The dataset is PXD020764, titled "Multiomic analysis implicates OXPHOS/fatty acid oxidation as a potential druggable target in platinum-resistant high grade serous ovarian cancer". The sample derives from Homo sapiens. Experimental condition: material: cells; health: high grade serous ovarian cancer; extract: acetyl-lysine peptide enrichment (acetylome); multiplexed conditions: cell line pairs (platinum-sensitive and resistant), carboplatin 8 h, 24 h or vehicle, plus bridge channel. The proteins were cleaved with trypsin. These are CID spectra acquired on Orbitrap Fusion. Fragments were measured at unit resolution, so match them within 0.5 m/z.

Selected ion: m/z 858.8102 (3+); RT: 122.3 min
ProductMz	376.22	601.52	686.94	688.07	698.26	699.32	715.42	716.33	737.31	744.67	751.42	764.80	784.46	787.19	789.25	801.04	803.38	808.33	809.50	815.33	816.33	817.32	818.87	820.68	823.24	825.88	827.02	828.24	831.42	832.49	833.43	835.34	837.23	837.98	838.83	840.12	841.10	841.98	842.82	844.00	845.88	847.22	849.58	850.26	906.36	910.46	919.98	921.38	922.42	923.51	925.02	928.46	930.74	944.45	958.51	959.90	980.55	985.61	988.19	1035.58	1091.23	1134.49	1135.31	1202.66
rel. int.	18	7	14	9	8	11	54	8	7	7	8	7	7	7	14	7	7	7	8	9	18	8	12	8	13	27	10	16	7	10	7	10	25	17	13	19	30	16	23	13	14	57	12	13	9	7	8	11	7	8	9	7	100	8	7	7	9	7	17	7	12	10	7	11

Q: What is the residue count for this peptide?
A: It has 17 residues.

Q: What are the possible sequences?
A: [TMT6plex]-DQLIYNLLK[Acetyl]EEQTPQNK[TMT6plex]
Est. probability: 99%

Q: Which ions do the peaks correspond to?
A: 930.74 b13 2+ | 715.42 y4 | 816.33 y5 | 376.22 y1 | 686.94 y9 2+ or b9 2+ | 1091.23 b16-H2O 2+ | 699.32 b4 | 1202.66 b8 or y8 | 698.26 y4-NH3 | 716.33 y4 13C | 944.45 y6 | 817.32 y5 13C | 751.42 b10 2+ | 958.51 b6-H2O

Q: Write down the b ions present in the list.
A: b4, b10 and b13.

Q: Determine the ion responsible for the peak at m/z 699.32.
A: m/z: 699.32 | Ion: b4 | Description: the first 4 residues (DQLI), charge 1+

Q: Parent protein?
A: L-lactate dehydrogenase A chain (LDHA, P00338), residues 6 to 22.

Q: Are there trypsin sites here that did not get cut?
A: None.